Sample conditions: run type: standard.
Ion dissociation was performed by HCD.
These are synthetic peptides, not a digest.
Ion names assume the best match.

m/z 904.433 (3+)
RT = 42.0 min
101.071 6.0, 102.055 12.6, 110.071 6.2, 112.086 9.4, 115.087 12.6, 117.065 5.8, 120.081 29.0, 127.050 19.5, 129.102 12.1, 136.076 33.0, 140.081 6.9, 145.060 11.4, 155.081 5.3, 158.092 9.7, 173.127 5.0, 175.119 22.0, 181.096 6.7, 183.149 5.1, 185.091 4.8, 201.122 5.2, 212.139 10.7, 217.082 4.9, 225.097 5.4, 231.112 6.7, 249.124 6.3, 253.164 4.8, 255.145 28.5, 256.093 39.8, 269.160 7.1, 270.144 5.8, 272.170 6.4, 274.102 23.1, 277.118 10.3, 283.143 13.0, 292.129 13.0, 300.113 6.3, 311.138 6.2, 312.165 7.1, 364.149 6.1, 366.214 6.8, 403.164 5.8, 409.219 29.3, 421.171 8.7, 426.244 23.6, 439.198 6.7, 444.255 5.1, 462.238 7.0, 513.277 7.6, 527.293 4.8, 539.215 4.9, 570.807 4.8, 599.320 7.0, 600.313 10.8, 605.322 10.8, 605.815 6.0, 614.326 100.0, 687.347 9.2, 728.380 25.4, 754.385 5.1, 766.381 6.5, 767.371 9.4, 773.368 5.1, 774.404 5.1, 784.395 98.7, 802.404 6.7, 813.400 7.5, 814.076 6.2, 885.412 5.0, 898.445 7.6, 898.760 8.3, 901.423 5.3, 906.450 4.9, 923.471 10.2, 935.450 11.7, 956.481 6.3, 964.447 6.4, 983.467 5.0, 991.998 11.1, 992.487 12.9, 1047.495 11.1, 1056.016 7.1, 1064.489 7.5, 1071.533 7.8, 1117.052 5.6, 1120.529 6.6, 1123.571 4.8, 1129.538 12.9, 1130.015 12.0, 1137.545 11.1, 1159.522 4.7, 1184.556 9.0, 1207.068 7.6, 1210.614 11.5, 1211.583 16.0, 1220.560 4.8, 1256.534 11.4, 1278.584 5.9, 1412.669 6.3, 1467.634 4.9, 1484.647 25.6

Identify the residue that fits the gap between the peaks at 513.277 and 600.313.
For a gap of 87.036, the match is serine (S), with residue mass 87.032.

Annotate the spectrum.
175.119 [y1], 272.170 [y2], 426.244 [y4], 513.277 [y5], 600.313 [y6], 687.347 [y7], 784.395 [y8], 527.293 [y10²⁺], 570.807 [y11²⁺], 614.326 [y12²⁺], 728.380 [y14²⁺], 813.400 [y21³⁺], 145.060 [b2], 274.102 [b3], 421.171 [b4], 1256.534 [b10], 1484.647 [b12], 964.447 [b16²⁺], 1220.560 [b22²⁺], 158.092 [y1-NH3], 255.145 [y2-NH3], 312.165 [y3-NH3], 409.219 [y4-NH3], 766.381 [y8-H2O], 767.371 [y8-NH3], 923.471 [y9-NH3], 462.238 [y9-NH3²⁺], 1123.571 [y11-NH3], 1210.614 [y12-NH3], 605.322 [y12-H2O²⁺], 605.815 [y12-NH3²⁺], 935.450 [y17-NH3²⁺], 991.998 [y18-NH3²⁺], 1056.016 [y19-NH3²⁺], 1137.545 [y20-NH3²⁺], 127.050 [b2-H2O], 256.093 [b3-H2O], 403.164 [b4-H2O], 1467.634 [b12-NH3], 1047.495 [b18-H2O²⁺], 117.065 [a2], 898.760 [parent-NH3³⁺], 155.081 [internal PG], 173.127 [internal SL-CO], 185.091 [internal PS], 201.122 [internal SL], 217.082 [internal SE], 249.124 [internal EF-CO], 277.118 [internal EF], 283.143 [internal FY-CO], 292.129 [internal YQ], 311.138 [internal FY], 364.149 [internal SEF], 439.198 [internal FYQ], 444.255 [internal SSLR], 101.071 [imm. Q], 102.055 [imm. E], 112.086 [imm. R-NH3], 120.081 [imm. F], 136.076 [imm. Y]

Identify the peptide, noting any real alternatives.
#1 GSEFYQLC[Carbamidomethyl]RDLDSSLRPSSSPGPR (confidence 0.99)